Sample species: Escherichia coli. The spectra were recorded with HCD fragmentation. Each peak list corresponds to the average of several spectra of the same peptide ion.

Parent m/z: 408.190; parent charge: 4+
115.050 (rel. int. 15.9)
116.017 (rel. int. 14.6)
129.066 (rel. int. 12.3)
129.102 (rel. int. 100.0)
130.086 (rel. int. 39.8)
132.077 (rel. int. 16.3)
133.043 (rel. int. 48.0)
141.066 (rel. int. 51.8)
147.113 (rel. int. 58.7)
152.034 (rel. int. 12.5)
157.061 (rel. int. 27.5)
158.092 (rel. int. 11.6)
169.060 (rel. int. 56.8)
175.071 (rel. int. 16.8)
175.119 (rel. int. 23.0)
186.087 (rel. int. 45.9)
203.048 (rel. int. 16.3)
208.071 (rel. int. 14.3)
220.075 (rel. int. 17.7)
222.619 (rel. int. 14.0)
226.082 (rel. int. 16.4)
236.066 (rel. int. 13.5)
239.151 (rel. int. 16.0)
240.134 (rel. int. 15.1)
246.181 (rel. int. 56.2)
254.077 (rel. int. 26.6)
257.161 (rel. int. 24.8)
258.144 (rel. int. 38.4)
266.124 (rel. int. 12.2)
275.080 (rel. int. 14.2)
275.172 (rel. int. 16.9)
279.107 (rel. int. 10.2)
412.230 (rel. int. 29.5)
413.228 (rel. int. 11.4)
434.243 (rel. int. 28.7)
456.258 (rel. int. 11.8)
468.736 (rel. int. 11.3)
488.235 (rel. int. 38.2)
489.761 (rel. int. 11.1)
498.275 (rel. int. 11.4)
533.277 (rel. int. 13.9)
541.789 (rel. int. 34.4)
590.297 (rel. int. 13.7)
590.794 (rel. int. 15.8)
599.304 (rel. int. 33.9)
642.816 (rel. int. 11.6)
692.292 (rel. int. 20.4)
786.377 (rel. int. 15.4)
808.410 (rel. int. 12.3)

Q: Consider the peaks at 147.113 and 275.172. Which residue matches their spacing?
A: The observed gap, 128.059, agrees with the residue mass of glutamine (Q), 128.059.

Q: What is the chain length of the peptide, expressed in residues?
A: It contains 14 residues.

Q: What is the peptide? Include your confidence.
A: ANC[+57.0215]SDSQLRADHQK 0.99

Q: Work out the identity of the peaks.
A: 129.10: y1-H2O+, 147.11: y1+, 169.06: b2-NH3+, 133.04: imm C(cam), 186.09: b2+, 130.09: y1-NH3+, 258.14: y2-NH3+, 541.79: y9++, 599.30: y10++, 412.23: y3+, 434.24: y7++, 257.16: y2-H2O+, 275.17: y2+, 590.79: y10-NH3++, 533.28: y9-NH3++, 590.30: y10-H2O++, 456.26: int. LRAD, 158.09: a2+, 642.82: y11++, 413.23: y3+ isotope, 498.28: y8++, 489.76: y8-NH3++

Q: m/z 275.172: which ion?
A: The peak at m/z 275.172 belongs to y2+, i.e. the last 2 residues (QK), charge 1+.